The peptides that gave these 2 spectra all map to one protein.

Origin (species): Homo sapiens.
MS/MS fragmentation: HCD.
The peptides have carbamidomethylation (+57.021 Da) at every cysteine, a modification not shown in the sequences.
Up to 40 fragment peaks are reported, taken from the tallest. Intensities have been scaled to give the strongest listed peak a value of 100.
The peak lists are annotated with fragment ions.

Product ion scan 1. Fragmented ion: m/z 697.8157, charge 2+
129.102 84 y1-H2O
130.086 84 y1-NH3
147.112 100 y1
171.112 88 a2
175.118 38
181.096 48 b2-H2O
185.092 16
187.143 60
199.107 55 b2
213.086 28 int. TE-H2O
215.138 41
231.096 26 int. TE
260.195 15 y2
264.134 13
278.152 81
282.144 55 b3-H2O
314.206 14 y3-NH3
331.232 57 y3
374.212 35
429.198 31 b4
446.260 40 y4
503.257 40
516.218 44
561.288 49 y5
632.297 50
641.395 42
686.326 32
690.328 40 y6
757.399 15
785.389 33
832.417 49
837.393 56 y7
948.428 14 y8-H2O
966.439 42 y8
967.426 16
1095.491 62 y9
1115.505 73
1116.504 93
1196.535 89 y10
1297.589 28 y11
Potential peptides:
- PTTEEFEDDAIK (confidence 99%)

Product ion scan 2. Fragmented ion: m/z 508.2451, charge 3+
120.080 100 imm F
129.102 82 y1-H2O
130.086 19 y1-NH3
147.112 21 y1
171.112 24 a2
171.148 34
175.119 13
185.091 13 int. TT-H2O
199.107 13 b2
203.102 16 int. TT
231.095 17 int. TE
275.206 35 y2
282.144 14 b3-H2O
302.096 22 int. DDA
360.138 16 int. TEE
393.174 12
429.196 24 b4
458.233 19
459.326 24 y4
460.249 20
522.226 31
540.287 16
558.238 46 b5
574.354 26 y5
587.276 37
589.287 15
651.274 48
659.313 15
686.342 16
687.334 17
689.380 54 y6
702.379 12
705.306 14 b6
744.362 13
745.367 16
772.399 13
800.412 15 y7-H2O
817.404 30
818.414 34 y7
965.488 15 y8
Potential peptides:
- PTTEEFEDDAIKK (confidence 99%)

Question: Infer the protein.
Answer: Caspase-1 (CASP1, P29466).

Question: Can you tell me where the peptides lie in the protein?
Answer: PTTEEFEDDAIK (308-319), PTTEEFEDDAIKK (308-320).

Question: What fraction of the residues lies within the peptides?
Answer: Of 404 residues, they cover 13 (3%).